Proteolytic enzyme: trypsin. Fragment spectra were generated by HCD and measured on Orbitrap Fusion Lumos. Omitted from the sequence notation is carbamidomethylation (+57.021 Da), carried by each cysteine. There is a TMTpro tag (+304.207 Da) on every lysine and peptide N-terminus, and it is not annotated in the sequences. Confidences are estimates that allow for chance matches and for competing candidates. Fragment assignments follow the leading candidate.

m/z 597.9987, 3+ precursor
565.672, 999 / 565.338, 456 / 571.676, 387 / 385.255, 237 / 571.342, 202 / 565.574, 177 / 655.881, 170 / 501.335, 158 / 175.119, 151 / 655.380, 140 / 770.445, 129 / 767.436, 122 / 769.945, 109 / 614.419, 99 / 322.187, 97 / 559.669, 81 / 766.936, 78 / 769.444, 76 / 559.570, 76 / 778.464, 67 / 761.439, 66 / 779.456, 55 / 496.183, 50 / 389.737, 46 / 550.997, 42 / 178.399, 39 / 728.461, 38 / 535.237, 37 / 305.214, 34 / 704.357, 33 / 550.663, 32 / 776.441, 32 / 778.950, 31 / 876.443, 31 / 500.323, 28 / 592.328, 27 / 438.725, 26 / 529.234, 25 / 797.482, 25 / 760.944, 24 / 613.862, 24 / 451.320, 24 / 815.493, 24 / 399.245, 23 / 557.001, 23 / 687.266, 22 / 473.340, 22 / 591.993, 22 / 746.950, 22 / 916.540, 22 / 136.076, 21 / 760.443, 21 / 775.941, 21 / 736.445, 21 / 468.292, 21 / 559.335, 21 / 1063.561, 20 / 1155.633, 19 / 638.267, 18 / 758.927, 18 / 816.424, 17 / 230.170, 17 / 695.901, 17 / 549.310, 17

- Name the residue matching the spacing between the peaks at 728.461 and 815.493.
  gap=87.032; residue=serine (S); residue mass=87.032

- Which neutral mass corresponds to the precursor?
  By the relation M = (m/z − 1.00728) × 3, M is 1790.974 Da.

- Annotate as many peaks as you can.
    565.338 precursor-H3PO4^3
  385.255 y3
  655.881 b10-H3PO4^2+i
  501.335 b2
  175.119 y1
  655.380 b10-H3PO4^2
  614.419 b3
  778.464 y7-H3PO4
  389.737 y7-H3PO4^2
  728.461 b4
  305.214 whole tag
  876.443 y7
  592.328 precursor-H2O^3+i
  438.725 y7^2
  797.482 b5-H2O
  760.944 b12-H3PO4^2+i
  613.862 b9^2
  815.493 b5
  473.340 a2
  591.993 precursor-H2O^3
  916.540 b6
  760.443 b12-H3PO4^2
  468.292 y4-H3PO4

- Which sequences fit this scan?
  PVINSTPGRT[+79.9663]PLR (prob. 0.99)

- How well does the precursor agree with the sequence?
  Using the theoretical m/z of 597.9982, one obtains an error of +0.8 ppm.